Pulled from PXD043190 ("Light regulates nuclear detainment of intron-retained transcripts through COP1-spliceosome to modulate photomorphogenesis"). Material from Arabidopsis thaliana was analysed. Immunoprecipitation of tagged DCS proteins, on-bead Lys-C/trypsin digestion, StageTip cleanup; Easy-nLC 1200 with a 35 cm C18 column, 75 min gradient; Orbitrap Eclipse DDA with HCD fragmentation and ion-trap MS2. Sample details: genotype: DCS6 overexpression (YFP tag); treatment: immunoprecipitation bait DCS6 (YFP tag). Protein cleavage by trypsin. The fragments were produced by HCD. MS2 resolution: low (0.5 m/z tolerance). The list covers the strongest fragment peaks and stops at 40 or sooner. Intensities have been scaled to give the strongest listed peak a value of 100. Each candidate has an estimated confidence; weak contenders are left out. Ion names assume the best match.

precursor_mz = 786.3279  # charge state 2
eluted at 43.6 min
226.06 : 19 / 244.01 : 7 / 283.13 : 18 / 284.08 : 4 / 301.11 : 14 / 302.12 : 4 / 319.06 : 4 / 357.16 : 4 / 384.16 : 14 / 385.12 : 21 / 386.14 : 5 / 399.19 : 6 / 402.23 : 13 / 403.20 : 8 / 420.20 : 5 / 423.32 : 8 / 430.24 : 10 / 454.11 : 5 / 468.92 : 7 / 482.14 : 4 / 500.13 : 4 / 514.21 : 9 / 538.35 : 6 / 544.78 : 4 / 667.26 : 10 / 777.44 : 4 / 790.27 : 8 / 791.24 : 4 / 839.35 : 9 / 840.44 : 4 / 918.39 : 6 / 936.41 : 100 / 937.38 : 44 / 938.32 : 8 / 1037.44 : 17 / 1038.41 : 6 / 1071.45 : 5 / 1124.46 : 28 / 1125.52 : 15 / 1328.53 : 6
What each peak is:
226.06 → b2-H2O
244.01 → b2
283.13 → b3-H2O
301.11 → b3
423.32 → y3
430.24 → b4-H2O
468.92 → y8++
538.35 → y4
667.26 → y5
777.44 → precursor-H2O++
790.27 → b8
791.24 → b8 isotope
839.35 → y7
840.44 → y7 isotope
918.39 → y8-H2O
936.41 → y8
937.38 → y8 isotope
1037.44 → y9
1038.41 → y9 isotope
1124.46 → y10
1125.52 → y10 isotope
1328.53 → y12
ID: ENGFSTPGDEDFEK (prob. 0.99)
Elemental formula: C67H94N16O28
Theoretical neutral mass: 1570.6423 Da
Error: -0.7 ppm
Bonds covered: 10 of 13
Peptide ends: one end was not made by the enzyme
Residues the ladder does not order: E1-N2, F12-K14